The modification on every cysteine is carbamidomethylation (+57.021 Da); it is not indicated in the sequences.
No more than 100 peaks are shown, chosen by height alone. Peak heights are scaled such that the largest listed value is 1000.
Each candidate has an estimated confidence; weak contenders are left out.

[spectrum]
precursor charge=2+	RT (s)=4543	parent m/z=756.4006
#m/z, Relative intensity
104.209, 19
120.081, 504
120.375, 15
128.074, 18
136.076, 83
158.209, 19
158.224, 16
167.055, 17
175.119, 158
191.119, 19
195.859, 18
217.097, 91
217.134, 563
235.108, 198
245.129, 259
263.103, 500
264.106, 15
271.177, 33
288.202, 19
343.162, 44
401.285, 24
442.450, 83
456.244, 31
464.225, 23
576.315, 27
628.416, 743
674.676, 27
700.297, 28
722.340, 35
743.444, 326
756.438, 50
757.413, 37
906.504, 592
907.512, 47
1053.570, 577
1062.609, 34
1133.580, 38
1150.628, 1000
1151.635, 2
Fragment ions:
ion	m/z
y(1)	175.119
y(2)	288.202
y(3)	401.285
y(6)	628.416
y(7)	743.444
y(8)	906.504
y(9)	1053.570
y(10)	1150.628
b(2)	263.103
y(2)-NH3	271.177
a(2)	235.108
int. PF-CO	217.134
int. PF	245.129
int. DGGL	343.162
F immonium	120.081
Y immonium	136.076
b(2) isotope	264.106
y(8) isotope	907.512
y(10) isotope	1151.635
Ranked matches:
1. FDVPFYDGGLILR 99%
Chemical formula: C73H106N16O19
Calculated monoisotopic mass: 1510.7820 Da
Error: +3.1 ppm
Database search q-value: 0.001
Protein: Extracellular solute-binding protein (HMPREF9195_01649, A0AA87TEN7)
Residues: 159-171
Neutral mass: 1510.787 Da
Cleavage: one end was not made by the enzyme

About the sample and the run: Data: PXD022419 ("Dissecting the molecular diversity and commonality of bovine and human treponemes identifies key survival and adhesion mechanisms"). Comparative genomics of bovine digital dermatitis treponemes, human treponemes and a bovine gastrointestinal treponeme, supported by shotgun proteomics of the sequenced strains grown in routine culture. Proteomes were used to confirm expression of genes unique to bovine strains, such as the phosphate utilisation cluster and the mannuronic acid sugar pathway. The sample: material: cell pellet. The proteins had been digested by trypsin. Acquisition was done on Q Exactive.